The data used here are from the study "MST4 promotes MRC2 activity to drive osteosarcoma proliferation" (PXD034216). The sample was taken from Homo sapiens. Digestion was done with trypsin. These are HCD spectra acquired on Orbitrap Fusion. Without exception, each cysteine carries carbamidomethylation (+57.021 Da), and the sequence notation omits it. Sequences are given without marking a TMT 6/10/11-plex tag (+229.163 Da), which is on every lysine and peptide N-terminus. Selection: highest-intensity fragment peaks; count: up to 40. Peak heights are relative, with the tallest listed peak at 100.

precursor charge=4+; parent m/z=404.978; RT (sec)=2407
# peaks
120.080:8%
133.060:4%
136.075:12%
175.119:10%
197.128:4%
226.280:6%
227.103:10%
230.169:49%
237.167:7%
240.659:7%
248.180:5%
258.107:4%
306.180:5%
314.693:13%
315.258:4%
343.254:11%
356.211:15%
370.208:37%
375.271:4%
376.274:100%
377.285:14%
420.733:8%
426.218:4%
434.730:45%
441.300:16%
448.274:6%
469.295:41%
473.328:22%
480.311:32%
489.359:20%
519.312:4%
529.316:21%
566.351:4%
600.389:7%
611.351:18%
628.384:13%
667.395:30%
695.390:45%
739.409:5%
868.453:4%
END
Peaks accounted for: y1+ at 376.274 | cleaved tag at 230.169 | b5++ at 434.730 | b4++ at 370.208 | b2+ at 480.311 | y2+ at 489.359 | b3+ at 611.351 | b1+ at 343.254 | b2++ at 240.659 | y3-H2O+ at 600.389 | b3++ at 306.180 | b4+ at 739.409 | a1+ at 315.258 | b5+ at 868.453 | b5-NH3++ at 426.218 | int(QE) at 258.107
Best candidate: IHMQEMELK [99%]
Calculated mass: 1615.8832 Da
Bond coverage: 7 of 8
Species: Homo sapiens
Precursor neutral mass: 1615.883 Da